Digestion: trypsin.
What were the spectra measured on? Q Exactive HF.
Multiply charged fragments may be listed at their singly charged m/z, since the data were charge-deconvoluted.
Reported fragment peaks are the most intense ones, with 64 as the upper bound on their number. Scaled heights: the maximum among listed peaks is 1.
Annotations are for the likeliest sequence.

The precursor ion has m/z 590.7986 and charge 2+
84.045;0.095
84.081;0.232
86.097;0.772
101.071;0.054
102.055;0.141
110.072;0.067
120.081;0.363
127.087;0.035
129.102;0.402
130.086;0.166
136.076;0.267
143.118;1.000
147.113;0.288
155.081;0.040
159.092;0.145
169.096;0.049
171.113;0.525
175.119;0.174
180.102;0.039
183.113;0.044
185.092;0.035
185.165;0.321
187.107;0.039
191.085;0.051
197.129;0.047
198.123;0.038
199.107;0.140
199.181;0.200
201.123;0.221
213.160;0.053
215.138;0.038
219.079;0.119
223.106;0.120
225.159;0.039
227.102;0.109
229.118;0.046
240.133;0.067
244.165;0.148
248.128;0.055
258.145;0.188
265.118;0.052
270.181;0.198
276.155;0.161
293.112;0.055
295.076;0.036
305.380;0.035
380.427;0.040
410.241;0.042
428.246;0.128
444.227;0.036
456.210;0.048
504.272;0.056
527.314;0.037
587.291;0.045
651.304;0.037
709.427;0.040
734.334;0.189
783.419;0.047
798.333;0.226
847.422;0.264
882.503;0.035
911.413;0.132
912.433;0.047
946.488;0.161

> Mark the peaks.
{"imm(E-H2O)": 84.045, "imm(K-NH3)": 84.081, "imm(L/I)": 86.097, "imm(E)": 102.055, "y1-H2O+": 129.102, "y1-NH3+": 130.086, "a2+": 143.118, "y1+": 147.113, "b2+": 171.113, "int IV-CO": 185.165, "int ID-CO": 201.123, "int IV": 213.160, "int ID": 229.118, "y2-H2O+": 258.145, "b3+": 270.181, "y2+": 276.155, "int M[Oxidation]M[Oxidation]": 295.076, "y7++": 456.210, "y4+": 504.272, "y5+": 651.304, "y6-CH4SO+": 734.334, "y6+": 798.333, "y7-CH4SO+": 847.422, "y7+": 911.413, "y8-CH4SO+": 946.488}

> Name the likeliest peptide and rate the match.
GIVIM[Oxidation]M[Oxidation]IDEK
Confidence: 99%

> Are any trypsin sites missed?
Missed cleavages: none.

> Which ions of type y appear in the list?
y1, y2, y4, y5, y6 and y7.

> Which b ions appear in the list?
b2 and b3.